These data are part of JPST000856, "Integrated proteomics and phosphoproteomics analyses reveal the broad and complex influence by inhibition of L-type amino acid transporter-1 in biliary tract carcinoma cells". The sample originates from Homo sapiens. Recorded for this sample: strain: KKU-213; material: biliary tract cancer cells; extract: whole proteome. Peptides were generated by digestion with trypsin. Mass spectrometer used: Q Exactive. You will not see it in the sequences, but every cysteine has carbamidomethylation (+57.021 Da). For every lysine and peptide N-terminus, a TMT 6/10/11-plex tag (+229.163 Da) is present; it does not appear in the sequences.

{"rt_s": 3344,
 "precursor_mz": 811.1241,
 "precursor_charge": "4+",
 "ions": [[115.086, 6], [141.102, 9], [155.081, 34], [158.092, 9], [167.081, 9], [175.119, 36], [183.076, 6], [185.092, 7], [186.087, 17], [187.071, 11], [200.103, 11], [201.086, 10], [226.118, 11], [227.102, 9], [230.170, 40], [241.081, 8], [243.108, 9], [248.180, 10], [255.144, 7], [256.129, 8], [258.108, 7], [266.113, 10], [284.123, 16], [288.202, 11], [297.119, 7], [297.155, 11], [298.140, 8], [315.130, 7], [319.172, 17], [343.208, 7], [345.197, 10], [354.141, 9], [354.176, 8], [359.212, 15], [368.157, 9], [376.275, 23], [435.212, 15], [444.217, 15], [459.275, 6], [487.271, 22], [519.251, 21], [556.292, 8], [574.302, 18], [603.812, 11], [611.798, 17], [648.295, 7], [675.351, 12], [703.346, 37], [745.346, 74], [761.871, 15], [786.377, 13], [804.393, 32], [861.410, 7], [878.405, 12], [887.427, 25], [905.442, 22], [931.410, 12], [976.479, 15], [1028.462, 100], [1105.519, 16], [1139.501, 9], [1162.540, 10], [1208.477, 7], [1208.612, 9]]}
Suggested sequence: EQSETTAEGGQGQAQEGPAQPGEPEAEGSR
Chance of being right: 0.99
Modified residues: only the fixed ones
Elemental formula: C127[13C]4H206N39[15N]O56
Monoisotopic mass: 3240.4606 Da
Precursor error: +2.1 ppm
Intensity explained: 76%
Backbone bonds with an ion: 16 of 29
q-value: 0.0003
Source protein: Ras and Rab interactor 1 (RIN1, Q13671)
Species: Homo sapiens
Neutral mass: 3240.467 Da
Residues the ladder does not order: G10-Q20, G22-E23, A26-E27, G28-S29
Assigned peaks: 155.081 internal GP | 158.092 y1-NH3 | 175.119 y1 | 183.076 internal AE-H2O | 186.087 internal GQ | 187.071 internal EG | 200.103 internal QA | 201.086 internal AE | 226.118 internal QP | 227.102 internal EP | 230.170 cleaved tag | 243.108 internal GGQ | 258.108 internal QE | 266.113 internal EGP-H2O | 284.123 internal EGP | 297.119 internal QEG-H2O | 297.155 internal PAQ | 298.140 internal PEA | 315.130 internal QEG | 319.172 y3 | 354.176 internal GPAQ | 359.212 b1 | 459.275 a2 | 487.271 b2 | 519.251 y5 | 556.292 b3-H2O | 574.302 b3 | 648.295 y6 | 675.351 a4 | 703.346 b4 | 745.346 y7 | 786.377 b5-H2O | 804.393 b5 | 887.427 b6-H2O | 905.442 b6 | 931.410 y9 | 976.479 b7 | 1028.462 y10 | 1105.519 b8 | 1139.501 y11-NH3 | 1162.540 b9